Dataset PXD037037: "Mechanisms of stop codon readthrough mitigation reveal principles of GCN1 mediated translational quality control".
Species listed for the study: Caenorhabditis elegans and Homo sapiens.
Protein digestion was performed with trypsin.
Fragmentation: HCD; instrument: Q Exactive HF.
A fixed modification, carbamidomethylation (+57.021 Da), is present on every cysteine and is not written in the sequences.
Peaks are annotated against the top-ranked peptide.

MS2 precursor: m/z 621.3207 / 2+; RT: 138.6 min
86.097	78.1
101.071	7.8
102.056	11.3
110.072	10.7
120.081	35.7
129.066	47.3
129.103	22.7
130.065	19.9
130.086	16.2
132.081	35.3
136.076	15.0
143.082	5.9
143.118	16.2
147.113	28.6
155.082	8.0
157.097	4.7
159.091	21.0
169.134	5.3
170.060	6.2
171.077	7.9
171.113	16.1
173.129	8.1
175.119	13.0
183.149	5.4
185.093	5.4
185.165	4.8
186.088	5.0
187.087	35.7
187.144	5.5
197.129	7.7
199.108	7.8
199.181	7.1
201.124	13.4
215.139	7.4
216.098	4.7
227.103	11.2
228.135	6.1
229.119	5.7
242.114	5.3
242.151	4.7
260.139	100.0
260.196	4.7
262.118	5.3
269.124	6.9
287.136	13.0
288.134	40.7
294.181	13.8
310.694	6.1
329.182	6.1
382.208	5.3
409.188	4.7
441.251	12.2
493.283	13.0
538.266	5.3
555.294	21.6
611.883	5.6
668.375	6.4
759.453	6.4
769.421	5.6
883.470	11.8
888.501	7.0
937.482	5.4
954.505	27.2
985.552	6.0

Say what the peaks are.
147.113 -> y1, 294.181 -> y2, 441.251 -> y3, 555.294 -> y4, 668.375 -> y5, 769.421 -> y6, 883.470 -> y7, 954.505 -> y8, 288.134 -> b2, 129.103 -> y1-H2O, 130.086 -> y1-NH3, 538.266 -> y4-NH3, 937.482 -> y8-NH3, 260.139 -> a2, 186.088 -> internal AN, 187.144 -> internal TI-CO, 197.129 -> internal TI-H2O, 215.139 -> internal TI, 216.098 -> internal NT, 228.135 -> internal IN, 262.118 -> internal NF, 269.124 -> internal ANT-H2O, 287.136 -> internal ANT, 329.182 -> internal NTI, 409.188 -> internal NFF, 86.097 -> imm. L/I, 120.081 -> imm. F, 159.091 -> imm. W

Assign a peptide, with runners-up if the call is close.
TWANTINFFK
Confidence: 99%
Also possible: none in contention